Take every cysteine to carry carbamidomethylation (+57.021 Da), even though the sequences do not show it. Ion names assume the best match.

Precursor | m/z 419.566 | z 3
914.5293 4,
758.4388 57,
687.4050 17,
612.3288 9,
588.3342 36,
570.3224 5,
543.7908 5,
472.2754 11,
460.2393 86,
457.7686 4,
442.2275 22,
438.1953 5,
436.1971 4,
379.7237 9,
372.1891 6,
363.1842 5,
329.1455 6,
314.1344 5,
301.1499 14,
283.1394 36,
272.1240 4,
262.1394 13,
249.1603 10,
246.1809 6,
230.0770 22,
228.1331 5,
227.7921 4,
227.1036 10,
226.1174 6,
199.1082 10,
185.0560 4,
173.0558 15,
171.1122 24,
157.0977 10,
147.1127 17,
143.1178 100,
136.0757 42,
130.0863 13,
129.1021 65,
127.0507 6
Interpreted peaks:
147.1127 y1 +K
262.1394 y2 +D
363.1842 y3 +T
460.2393 y4 +P
588.3342 y5 +K
687.4050 y6 +V
758.4388 y7 +A
379.7237 y7++
914.5293 y9 +GV
457.7686 y9++
543.7908 y11++ +GD
171.1122 b2 +AV
228.1331 b3 +G
129.1021 y1-H2O
130.0863 y1-NH3
442.2275 y4-H2O
570.3224 y5-H2O
143.1178 a2
157.0977 VG internal
173.0558 GD internal
199.1082 PT internal
230.0770 GDG internal
272.1240 VGD internal
314.1344 PTD internal
329.1455 VGDG internal
Peptide candidates:
- AVGDGVAVKPTDK [confident]
Mods: none
Molecular formula: C54H93N15O19
Matched intensity: 76%
Source protein: PTS system N-acetylglucosamine-specific EIICBA component (nagE, P09323)
Species: Escherichia coli
Order not shown by the fragments: A1-V2, G5-V6

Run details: Material from Escherichia coli was analysed. The study repurposes the Citrobacter freundii propanediol utilisation (Pdu) microcompartment, expressed in Escherichia coli, to package a specified DNA segment via an engineered LacI repressor targeted into the shell lumen. Twin-Strep-tagged microcompartments were affinity-purified, separated by SDS-PAGE, and selected gel bands were analysed by mass spectrometry to identify shell proteins and the PduD(1-18)-LacI-EGFP fusion. Proteolysis was carried out with trypsin. Ions fragmented via HCD.